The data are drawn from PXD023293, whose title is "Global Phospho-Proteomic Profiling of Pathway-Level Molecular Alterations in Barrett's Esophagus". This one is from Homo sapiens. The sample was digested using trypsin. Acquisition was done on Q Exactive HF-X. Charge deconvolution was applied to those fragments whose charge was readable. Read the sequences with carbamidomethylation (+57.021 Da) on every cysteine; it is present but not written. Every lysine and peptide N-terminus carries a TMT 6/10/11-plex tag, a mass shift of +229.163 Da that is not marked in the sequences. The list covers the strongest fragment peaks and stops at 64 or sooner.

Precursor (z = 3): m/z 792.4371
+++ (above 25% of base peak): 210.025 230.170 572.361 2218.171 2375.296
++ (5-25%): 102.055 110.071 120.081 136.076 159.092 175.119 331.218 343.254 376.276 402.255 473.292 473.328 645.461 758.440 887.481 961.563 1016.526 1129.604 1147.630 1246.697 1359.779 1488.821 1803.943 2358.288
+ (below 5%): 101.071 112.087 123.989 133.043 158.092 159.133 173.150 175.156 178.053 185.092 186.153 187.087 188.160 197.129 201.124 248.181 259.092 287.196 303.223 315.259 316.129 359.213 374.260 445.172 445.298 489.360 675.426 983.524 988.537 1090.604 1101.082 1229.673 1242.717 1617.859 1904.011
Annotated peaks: y1 +R at 175.119 | y3 +KL at 645.461 | y6 +SND at 961.563 | y7 +E at 1090.604 | y8 +G at 1147.630 | y9 +V at 1246.697 | y10 +I at 1359.779 | y11 +E at 1488.821 | y12 +E at 1617.859 | y13 +W at 1803.943 | b1 +T at 331.218 | b2 +A at 402.255 | b3 +A at 473.292 | b4 +V at 572.361 | b5 +W at 758.440 | b6 +E at 887.481 | b7 +E at 1016.526 | b8 +I at 1129.604 | y1-NH3 at 158.092 | y9-NH3 at 1229.673 | a1 at 303.223 | a2 at 374.260 | a3 at 445.298 | a7 at 988.537 | precursor at 2375.296 | internal EE at 259.092 | internal WE at 316.129 | internal WEE at 445.172 | immonium E at 102.055 | immonium R-NH3 at 112.087 | immonium W at 159.092 | intact tag at 230.170
Top candidate: TAAVWEEIVGESNDKLR
Confidence: very strong
Molecular formula: C99[13C]8H173N25[15N]2O33
Calculated mass: 2374.2898 Da
Intensity explained: 68%
Bond coverage: 13 of 16
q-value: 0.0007
From protein: Nucleoporin SEH1 (SEH1L, Q96EE3)
Residues whose order the peaks leave open: S12-D14, K15-L16